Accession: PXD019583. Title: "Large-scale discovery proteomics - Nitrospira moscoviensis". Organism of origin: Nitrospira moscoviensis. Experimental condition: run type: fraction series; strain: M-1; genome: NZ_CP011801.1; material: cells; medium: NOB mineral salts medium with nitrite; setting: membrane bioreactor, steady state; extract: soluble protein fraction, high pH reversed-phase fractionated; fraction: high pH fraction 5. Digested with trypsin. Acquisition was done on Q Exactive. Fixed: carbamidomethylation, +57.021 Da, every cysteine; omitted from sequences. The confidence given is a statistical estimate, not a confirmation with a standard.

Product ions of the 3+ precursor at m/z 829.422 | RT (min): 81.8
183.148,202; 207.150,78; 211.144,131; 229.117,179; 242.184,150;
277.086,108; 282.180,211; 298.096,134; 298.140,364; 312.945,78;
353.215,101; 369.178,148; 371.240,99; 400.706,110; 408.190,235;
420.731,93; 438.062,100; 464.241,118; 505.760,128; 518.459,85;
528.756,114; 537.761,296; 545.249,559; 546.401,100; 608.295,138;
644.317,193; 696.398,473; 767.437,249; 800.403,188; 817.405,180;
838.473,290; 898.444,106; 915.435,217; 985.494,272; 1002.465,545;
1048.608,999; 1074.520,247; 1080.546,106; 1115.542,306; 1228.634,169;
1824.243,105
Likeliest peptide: LDLKAEQEM(+15.99)LALLSDGVVHCTK
Probability: 99%
PTMs: oxidation on M9; Elemental formula: C106H180N28O36S2; Monoisotopic mass: 2485.2556 Da; Bonds covered: 11 of 21; From protein: Bacterioferritin (bfrB, A0A0K2G8K8); Taxon: Nitrospira moscoviensis; Residues the ladder does not order: L1-D2, L3-E8, L10-A11, G16-V17, C20-K22
Ions assigned: y4+ 545.25, y9+ 1002.47, y10+ 1115.54, b9++ 537.76, b9+ 1074.52, y3+ 408.19, y8+ 915.44, y5+ 644.32, y7+ 800.40, b2+ 229.12, y11+ 1228.63, b8++ 464.24, b9-H2O++ 528.76, y7++ 400.71